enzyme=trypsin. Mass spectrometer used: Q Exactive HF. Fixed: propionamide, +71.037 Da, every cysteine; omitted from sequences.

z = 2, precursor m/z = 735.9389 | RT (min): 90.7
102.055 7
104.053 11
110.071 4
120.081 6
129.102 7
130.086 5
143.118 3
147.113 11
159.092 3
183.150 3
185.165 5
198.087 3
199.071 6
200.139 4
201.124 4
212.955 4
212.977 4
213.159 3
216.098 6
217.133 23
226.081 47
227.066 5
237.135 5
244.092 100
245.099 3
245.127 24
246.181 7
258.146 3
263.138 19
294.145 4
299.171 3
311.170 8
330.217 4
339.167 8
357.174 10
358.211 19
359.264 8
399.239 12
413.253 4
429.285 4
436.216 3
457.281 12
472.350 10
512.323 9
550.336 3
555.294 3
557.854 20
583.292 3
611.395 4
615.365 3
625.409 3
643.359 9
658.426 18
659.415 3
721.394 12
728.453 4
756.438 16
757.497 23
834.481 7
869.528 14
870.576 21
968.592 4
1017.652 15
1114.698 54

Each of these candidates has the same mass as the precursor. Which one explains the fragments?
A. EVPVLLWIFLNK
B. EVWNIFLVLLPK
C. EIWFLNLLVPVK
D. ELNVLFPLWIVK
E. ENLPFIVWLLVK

The peptide is ENLPFIVWLLVK (E).

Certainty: firm
Identified fragments: 102.055 is a1, 120.081 is imm F, 129.102 is y1-H2O, 130.086 is y1-NH3, 147.113 is y1, 159.092 is imm W, 185.165 is int IV-CO, 213.159 is int IV, 216.098 is a2, 217.133 is int PF-CO, 226.081 is b2-H2O, 227.066 is b2-NH3, 244.092 is b2, 245.127 is int PF, 246.181 is y2, 339.167 is b3-H2O, 357.174 is b3, 358.211 is int LPF, 359.264 is y3, 399.239 is int IVW, 413.253 is int WLL, 436.216 is b4-H2O, 457.281 is int PFIV, 472.350 is y4, 512.323 is int IVWL, 557.854 is y9++, 583.292 is b5-H2O, 643.359 is int PFIVW, 658.426 is y5, 756.438 is int PFIVWL, 757.497 is y6, 870.576 is y7, 1017.652 is y8, 1114.698 is y9